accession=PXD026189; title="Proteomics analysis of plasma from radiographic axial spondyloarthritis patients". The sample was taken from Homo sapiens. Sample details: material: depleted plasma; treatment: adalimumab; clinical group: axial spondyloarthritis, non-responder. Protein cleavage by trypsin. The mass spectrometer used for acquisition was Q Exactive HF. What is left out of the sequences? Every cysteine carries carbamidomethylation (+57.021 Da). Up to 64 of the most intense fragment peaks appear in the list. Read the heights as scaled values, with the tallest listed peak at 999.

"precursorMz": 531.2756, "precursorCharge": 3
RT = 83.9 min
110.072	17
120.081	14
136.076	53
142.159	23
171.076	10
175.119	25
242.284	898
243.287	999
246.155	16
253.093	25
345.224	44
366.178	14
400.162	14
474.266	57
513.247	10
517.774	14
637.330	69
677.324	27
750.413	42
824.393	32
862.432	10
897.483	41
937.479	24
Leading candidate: ESLLN(deam)HFLYEVAR [highly likely]
Mods: deamidation on N5
Bond coverage: 8 of 12
Protein: Afamin (AFM, P43652)
Position in protein: 156-168
Species: Homo sapiens
Order not fixed by the main ion series: E1-N5
Assigned peaks: {"110.07": "H immonium", "120.08": "F immonium", "136.08": "Y immonium", "175.12": "y1", "246.16": "y2", "345.22": "y3", "474.27": "y4", "517.77": "y8^2", "637.33": "y5", "677.32": "b6-H2O", "750.41": "y6", "824.39": "b7-H2O", "897.48": "y7", "937.48": "b8-H2O"}